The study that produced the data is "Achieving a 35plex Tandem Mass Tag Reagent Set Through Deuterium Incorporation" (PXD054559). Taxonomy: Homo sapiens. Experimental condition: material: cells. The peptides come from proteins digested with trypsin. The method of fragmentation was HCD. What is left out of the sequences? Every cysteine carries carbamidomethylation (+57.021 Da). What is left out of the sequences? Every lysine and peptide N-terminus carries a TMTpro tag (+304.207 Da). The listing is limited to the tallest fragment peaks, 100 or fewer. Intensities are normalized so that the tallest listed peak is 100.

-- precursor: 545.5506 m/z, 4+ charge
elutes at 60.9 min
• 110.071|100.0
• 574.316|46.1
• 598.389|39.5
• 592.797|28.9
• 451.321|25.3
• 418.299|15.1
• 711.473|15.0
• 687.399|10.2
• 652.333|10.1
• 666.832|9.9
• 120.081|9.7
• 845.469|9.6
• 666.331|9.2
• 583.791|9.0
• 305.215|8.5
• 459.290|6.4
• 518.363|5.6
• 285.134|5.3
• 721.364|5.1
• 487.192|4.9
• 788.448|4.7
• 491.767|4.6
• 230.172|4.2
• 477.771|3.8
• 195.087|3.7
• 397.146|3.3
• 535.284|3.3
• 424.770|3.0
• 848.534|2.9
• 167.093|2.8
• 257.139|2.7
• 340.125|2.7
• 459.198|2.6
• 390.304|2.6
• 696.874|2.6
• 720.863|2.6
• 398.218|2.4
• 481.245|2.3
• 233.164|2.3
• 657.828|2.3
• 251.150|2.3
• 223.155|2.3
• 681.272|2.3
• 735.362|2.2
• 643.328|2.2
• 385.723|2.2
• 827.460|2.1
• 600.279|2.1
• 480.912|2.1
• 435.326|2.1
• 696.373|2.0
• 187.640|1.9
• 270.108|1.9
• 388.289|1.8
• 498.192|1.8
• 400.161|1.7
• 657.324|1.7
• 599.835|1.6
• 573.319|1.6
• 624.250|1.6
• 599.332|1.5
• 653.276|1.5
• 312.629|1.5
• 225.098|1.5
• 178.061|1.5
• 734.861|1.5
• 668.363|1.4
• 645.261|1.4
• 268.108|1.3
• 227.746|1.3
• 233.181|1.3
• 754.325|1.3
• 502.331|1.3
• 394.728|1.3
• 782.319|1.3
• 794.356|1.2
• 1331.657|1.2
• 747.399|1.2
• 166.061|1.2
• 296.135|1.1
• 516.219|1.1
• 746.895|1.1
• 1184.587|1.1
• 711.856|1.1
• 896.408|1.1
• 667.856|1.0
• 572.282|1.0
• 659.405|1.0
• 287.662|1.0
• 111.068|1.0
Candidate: PGDLTGHSDFHLFK, probability 0.99
Precursor mass error: +0.6 ppm | Explained intensity: 80% | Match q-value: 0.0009 | Protein match: Eukaryotic translation initiation factor 4E type 2 (EIF4E2, O60573) | Residues: 104-117 | Species: Homo sapiens | Measured neutral mass: 2178.173 Da | Residues the ladder does not order: P1-G2
Labelled peaks: 451.321 [y(1)]; 598.389 [y(2)]; 711.473 [y(3)]; 848.534 [y(4)]; 424.770 [y(4)++]; 599.332 [y(7)++]; 667.856 [y(8)++]; 696.373 [y(9)++]; 746.895 [y(10)++]; 459.290 [b(2)]; 574.316 [b(3)]; 687.399 [b(4)]; 788.448 [b(5)]; 845.469 [b(6)]; 491.767 [b(7)++]; 535.284 [b(8)++]; 1184.587 [b(9)]; 592.797 [b(9)++]; 1331.657 [b(10)]; 666.331 [b(10)++]; 734.861 [b(11)++]; 827.460 [b(6)-H2O]; 583.791 [b(9)-H2O++]; 657.324 [b(10)-H2O++]; 659.405 [a(4)]; 167.093 [GH-CO internal]; 195.087 [GH internal]; 223.155 [HL-CO internal]; 225.098 [HS internal]; 251.150 [HL internal]; 257.139 [FH-CO internal]; 285.134 [FH internal]; 296.135 [TGH internal]; 340.125 [HSD internal]; 397.146 [GHSD internal]; 398.218 [FHL internal]; 400.161 [DFH internal]; 487.192 [HSDF internal]; 110.071 [imm H]; 120.081 [imm F]; 305.215 [whole tag]; 599.835 [y(7)++ isotope]; 657.828 [b(10)-H2O++ isotope]; 666.832 [b(10)++ isotope]; 668.363 [y(8)++ isotope]; 696.874 [y(9)++ isotope]; 735.362 [b(11)++ isotope]; 747.399 [y(10)++ isotope]